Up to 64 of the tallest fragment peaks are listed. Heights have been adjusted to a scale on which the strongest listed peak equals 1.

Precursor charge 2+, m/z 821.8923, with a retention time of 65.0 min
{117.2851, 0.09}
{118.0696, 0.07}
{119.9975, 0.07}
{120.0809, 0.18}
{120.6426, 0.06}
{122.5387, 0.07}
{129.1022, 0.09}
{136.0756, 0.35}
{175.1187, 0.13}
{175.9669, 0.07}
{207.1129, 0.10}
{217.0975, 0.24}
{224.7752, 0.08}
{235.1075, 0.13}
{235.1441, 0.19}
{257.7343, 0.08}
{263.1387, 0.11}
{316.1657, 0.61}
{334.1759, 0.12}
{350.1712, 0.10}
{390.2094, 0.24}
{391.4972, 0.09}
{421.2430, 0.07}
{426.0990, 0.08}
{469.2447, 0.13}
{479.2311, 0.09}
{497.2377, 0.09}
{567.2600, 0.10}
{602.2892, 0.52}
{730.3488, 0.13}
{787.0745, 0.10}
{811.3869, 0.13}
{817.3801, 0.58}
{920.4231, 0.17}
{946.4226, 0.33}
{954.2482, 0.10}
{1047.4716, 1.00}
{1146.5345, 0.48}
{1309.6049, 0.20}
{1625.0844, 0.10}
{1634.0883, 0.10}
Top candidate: FSVYVTESQPDSAGR
Assignment confidence: confident, 99%
Elemental formula: C71H107N19O26
Mass error: +4.0 ppm
Intensity explained: 78%
Bonds covered: 10 of 14
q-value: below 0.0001
Observed mass: 1641.770 Da
Order taken from the database: F1-S2, P10-D11, S12-G14
Ions assigned: {"y1": 175.1187, "y4": 390.2094, "y6": 602.2892, "y7": 730.3488, "y8": 817.3801, "y9": 946.4226, "y10": 1047.4716, "y11": 1146.5345, "y12": 1309.6049, "b2": 235.1075, "b3": 334.1759, "b4": 497.2377, "b2-H2O": 217.0975, "b3-H2O": 316.1657, "b4-H2O": 479.2311, "a2": 207.1129, "a4": 469.2447, "internal VY-CO": 235.1441, "internal VY": 263.1387, "internal SVY": 350.1712, "imm F": 120.0809, "imm Y": 136.0756}

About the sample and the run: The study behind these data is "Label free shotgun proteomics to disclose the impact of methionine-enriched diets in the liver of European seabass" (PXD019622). This one is from Dicentrarchus labrax. Conditions of this sample: material: liver; time: 85 days of feeding. The proteins had been digested by trypsin. Measurements were performed with Q Exactive as the instrument.